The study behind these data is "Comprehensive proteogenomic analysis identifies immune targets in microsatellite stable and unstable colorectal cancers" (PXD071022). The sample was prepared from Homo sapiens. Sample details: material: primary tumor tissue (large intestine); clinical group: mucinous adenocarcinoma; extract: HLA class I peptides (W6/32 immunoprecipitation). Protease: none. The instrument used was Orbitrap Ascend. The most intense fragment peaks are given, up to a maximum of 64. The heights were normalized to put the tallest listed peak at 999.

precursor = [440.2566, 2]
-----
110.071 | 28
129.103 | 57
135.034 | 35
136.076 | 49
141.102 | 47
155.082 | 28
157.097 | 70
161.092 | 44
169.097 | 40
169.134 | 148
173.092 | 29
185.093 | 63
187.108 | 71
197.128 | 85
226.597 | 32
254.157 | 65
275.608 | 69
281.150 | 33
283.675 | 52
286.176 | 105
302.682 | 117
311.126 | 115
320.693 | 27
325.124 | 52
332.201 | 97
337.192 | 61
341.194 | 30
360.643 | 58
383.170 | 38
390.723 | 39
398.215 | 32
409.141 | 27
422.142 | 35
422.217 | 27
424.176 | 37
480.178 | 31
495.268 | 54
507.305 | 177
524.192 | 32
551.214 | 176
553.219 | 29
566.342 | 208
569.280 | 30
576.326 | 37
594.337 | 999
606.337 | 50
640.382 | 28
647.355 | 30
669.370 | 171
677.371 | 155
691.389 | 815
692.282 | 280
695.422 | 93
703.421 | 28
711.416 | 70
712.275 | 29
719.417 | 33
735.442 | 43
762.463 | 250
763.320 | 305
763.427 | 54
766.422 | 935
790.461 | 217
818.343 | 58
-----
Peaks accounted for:
286.18	y3+ +PVA
695.42	y7+
185.09	b2+ +SP
398.22	b4+ +GR
495.27	b5+ +P
594.34	b6+ +V
691.39	b7+ +P
790.46	b8+ +V
576.33	b6-H2O+
337.19	b7-H2O++
157.10	a2+
566.34	a6+
762.46	a8+
507.31	internal PGRPV
Best candidate: SPGRPVPVA 98%
Mods: none | Theoretical neutral mass: 878.4974 Da | Precursor mass error: +1.4 ppm | Share of listed intensity explained: 43% | Protein match: Transforming acidic coiled-coil-containing protein 3 (TACC3, Q9Y6A5) | Taxon: Homo sapiens | Observed mass: 878.499 Da